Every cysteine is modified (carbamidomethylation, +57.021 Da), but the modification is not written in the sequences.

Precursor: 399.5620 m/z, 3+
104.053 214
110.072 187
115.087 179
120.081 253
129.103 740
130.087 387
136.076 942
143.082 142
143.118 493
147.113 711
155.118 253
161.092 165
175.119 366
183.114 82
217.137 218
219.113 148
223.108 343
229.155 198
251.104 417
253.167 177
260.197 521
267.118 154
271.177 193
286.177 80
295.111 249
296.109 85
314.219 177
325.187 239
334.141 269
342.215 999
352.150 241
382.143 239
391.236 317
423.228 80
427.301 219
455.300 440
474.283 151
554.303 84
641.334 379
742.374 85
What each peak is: 342.215 (b4); 136.076 (Imm-Y); 129.103 (y1-H2O); 147.113 (y1); 260.197 (y2); 455.300 (b5); 251.104 (int SY); 130.087 (y1-NH3); 641.334 (y5); 223.108 (int SY-CO); 391.236 (y3); 334.141 (int TSY-H2O); 295.111 (int YM); 352.150 (int TSY); 325.187 (b4-NH3); 382.143 (int SYM); 427.301 (a5); 104.053 (Imm-M); 271.177 (b3); 115.087 (int AA-CO); 314.219 (a4); 253.167 (b3-H2O); 267.118 (int YM-CO); 143.082 (int AA); 742.374 (y6); 554.303 (y4); 183.114 (b2-NH3); 286.177 (int AIT)
Best hit: KAAAITSYMIK
Confidence: almost certain, 99%
Next best: none
Mods: none; Formula: C54H93N13O15S; Theoretical neutral mass: 1195.6635 Da; Matched intensity: 78%; Bonds covered: 8 of 10; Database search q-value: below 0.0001; Source protein: Protein disulfide-isomerase (NCU09223, Q7S399); Species: Neurospora crassa

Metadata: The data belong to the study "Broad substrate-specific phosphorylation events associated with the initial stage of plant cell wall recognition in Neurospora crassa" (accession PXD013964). organism=Neurospora crassa. Conditions of this sample: strain: FGSC 2489; genotype: wild type; medium: Vogel's salts, pre-grown on 2% sucrose; treatment: D-xylose; dose: 2 mM; time: 2 minute. The digestion used trypsin. Recorded on Q Exactive.